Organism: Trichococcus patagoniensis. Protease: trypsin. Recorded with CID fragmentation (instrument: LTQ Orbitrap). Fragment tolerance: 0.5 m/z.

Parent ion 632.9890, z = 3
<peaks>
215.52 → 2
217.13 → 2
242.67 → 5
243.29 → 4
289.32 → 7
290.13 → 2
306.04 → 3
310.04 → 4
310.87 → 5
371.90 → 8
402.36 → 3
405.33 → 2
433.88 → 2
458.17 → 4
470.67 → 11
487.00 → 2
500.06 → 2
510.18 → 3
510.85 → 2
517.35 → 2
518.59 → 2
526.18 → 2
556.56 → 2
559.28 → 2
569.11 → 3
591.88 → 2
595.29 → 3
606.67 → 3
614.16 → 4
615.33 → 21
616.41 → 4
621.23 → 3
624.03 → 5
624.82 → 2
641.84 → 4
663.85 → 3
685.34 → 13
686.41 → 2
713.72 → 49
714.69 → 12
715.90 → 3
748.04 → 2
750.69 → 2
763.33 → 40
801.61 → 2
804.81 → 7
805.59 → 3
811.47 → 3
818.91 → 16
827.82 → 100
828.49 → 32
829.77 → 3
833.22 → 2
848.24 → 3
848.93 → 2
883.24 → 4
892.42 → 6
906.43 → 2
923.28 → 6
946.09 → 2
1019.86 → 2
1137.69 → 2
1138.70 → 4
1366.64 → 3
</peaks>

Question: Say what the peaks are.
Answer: 289.32 -> y(2) +NR | 402.36 -> y(7)++ | 606.67 -> y(10)++ +NFF | 641.84 -> y(11)++ +A | 685.34 -> y(12)++ +S | 713.72 -> y(13)++ +G | 763.33 -> y(14)++ +V | 827.82 -> y(15)++ +E | 892.42 -> y(16)++ +E | 243.29 -> b(2) +IE | 371.90 -> b(3) +E | 615.33 -> b(6) +VGS | 818.91 -> y(15)-H2O++ | 510.18 -> b(5)-H2O | 624.03 -> b(12)-H2O++ | 470.67 -> y(13)-H2O+++ or y(13)-NH3+++

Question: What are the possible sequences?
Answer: IEEVGSANFFGITKDNR
Certainty: secure, 99%

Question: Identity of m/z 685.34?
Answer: The ion at m/z 685.34 is y(12)++, corresponding to the last 12 residues (SANFFGITKDNR), charge 2+.

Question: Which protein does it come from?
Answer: Branched-chain-amino-acid aminotransferase (C8U37_1301, A0A2T5I8S7), residues 227 to 243.

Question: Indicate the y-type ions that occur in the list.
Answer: y2, y7, y10, y11, y12, y13, y14, y15 and y16.